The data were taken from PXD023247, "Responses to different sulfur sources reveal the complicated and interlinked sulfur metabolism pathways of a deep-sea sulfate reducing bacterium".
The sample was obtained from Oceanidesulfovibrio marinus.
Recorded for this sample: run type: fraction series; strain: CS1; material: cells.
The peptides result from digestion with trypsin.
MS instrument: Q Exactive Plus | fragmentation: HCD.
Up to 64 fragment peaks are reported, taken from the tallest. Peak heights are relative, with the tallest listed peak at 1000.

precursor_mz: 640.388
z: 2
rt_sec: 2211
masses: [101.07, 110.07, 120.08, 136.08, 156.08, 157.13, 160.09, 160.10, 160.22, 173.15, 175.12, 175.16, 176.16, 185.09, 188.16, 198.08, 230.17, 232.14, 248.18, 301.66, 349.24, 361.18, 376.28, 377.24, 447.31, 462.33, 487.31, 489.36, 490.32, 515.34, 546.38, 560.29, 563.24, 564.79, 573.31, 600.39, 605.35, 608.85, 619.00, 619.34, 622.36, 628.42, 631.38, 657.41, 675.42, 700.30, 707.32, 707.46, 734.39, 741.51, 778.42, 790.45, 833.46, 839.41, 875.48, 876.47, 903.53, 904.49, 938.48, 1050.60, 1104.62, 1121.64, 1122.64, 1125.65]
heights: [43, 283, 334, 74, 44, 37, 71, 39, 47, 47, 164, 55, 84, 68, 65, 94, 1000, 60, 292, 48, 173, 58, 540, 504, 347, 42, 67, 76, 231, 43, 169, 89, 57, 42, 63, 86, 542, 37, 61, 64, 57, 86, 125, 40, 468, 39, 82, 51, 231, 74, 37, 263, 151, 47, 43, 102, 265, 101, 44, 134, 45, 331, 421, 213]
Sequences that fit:
1. [+229.1629]-FIDEVAK[+229.1629] | 99%
Modifications: a TMT 6/10/11-plex tag on the N-terminus and a TMT 6/10/11-plex tag on K7; Formula: C54[13C]8H100N10[15N]2O16; Calculated mass: 1278.7589 Da; Share of listed intensity explained: 57%; Cleavages seen: 6 of 6; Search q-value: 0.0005; Measured neutral mass: 1278.761 Da
Fragment annotation: [(376.28, "y1 +K[+229.1629]"), (447.31, "y2 +A"), (546.38, "y3 +V"), (675.42, "y4 +E"), (790.45, "y5 +D"), (903.53, "y6 +I"), (377.24, "b1 +[+229.1629]-F"), (490.32, "b2 +I"), (605.35, "b3 +D"), (734.39, "b4 +E"), (833.46, "b5 +V"), (904.49, "b6 +A"), (657.41, "y4-H2O"), (349.24, "a1"), (462.33, "a2"), (631.38, "p-H2O(2+)"), (120.08, "Imm-F"), (230.17, "intact tag")]
Further peaks fit a co-eluting peptide: [+229.1629]-GGTDM[+15.9949]FADPSFQLGAR/3 at m/z 638.98, with y1 175.12, b4 560.29, b5 707.32, y7 778.42, y8 875.48